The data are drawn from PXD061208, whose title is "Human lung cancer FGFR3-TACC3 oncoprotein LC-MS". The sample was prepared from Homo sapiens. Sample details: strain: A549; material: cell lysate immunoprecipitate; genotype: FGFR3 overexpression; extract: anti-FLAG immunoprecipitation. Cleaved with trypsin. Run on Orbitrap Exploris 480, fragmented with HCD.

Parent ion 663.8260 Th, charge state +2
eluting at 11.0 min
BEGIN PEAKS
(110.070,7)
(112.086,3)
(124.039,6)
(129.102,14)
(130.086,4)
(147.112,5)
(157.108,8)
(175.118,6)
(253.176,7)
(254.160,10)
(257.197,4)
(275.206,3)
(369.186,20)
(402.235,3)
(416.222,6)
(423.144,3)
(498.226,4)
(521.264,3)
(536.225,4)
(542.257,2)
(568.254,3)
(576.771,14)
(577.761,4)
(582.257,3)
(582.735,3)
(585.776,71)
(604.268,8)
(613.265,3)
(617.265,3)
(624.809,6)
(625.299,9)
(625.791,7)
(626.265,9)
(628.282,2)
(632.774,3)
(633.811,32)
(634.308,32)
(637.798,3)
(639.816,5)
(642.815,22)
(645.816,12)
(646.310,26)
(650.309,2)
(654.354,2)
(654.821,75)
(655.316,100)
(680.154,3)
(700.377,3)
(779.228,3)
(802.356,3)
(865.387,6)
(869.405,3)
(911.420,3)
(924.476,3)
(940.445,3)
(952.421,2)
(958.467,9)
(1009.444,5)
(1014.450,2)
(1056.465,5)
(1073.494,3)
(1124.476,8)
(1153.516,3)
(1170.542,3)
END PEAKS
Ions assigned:
112.086  imm R-NH3
157.108  y1-H2O
175.118  y1
254.160  b2
369.186  b3
416.222  y4
498.226  b4
568.254  b10-NH3²⁺
576.771  b10²⁺
585.776  y10²⁺
654.821  parent-H2O²⁺
655.316  parent-NH3²⁺
700.377  y6
911.420  b7
940.445  y8-H2O
958.467  y8
1056.465  y9-NH3
1073.494  y9
1153.516  y10-NH3
1170.542  y10
Proposed sequence: RPDEEQRPGSR
Certainty: almost certain, 99%
Chemical formula: C52H87N21O20 | Error: -4.7 ppm | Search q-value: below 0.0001 | Stretches of unproven order: Q6-R7, P8-S10